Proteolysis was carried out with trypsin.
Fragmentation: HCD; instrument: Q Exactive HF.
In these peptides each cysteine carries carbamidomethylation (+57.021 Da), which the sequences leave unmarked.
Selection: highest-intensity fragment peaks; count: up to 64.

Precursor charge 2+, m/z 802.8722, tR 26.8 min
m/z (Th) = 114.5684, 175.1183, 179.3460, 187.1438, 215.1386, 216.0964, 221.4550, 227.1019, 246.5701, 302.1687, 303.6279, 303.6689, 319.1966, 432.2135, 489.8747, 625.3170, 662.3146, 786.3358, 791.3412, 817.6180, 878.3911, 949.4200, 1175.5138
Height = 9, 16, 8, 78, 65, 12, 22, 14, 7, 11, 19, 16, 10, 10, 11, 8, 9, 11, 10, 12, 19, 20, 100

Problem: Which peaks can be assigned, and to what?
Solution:
  175.1183 y1 +R
  432.2135 y3 +EQ
  662.3146 y5 +TE
  791.3412 y6 +E
  878.3911 y7 +S
  949.4200 y8 +A
  1175.5138 y10 +PE
  215.1386 b2 +TL
  302.1687 b3 +S
  187.1438 a2
  216.0964 SQ internal
  227.1019 PE internal

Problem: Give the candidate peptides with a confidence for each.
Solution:
1. TLSQPEASETEEQR: 0.99

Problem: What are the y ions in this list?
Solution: y1, y3, y5, y6, y7, y8 and y10.

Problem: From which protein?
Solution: Centrosomal protein of 72 kDa (CEP72, Q9P209, Homo sapiens), residues 380 to 393.

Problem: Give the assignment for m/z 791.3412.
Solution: What appears at m/z 791.3412 is y6, namely the last 6 residues (ETEEQR), charge 1+.